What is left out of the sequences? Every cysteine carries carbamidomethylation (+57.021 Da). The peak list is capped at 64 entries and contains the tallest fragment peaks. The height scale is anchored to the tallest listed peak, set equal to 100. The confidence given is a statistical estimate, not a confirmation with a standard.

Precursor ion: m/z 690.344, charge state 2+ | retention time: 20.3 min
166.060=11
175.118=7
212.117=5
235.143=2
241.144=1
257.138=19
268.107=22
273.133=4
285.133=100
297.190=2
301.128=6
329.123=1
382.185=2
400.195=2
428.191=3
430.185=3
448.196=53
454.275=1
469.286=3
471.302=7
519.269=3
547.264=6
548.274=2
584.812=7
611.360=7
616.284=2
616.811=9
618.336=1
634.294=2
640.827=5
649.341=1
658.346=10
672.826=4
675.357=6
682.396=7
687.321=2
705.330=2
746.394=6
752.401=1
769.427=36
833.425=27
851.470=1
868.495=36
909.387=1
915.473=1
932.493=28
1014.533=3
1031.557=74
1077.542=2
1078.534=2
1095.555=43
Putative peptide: FHYVSAGM(+15.99)PAKR (prob. 99%)
PTMs: oxidation on M8
Chemical formula: C62H94N18O16S
Explained intensity: 88%
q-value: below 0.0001
Protein match: Fused isobutyryl-CoA mutase (icmF, A5FHG1)
Precursor neutral mass: 1378.673 Da
Annotation: 175.118 (y1) | 257.138 (a2) | 273.133 (int(HY-CO)) | 285.133 (b2) | 297.190 (int(PAK)) | 301.128 (int(HY)) | 400.195 (int(HYV)) | 430.185 (b3-H2O) | 448.196 (b3) | 454.275 (y4-NH3) | 471.302 (y4) | 519.269 (a4) | 547.264 (b4) | 584.812 (y11-CH4SO++) | 611.360 (y6-CH4SO) | 616.284 (b5-H2O) | 616.811 (y11++) | 618.336 (y5) | 634.294 (b5) | 658.346 (p-CH4SO++) | 675.357 (y6) | 682.396 (y7-CH4SO) | 687.321 (b6-H2O) | 705.330 (b6) | 746.394 (y7) | 769.427 (y8-CH4SO) | 833.425 (y8) | 868.495 (y9-CH4SO) | 909.387 (b8) | 915.473 (y9-NH3) | 932.493 (y9) | 1031.557 (y10-CH4SO) | 1077.542 (y10-H2O) | 1078.534 (y10-NH3) | 1095.555 (y10)

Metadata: The sample analysed here came from Flavobacterium johnsoniae UW101. Sample conditions: strain: UW101; material: soluble fraction; extract: SDS-PAGE gel bands, trypsin digest. Digested with trypsin. The instrument used was Orbitrap Fusion Lumos.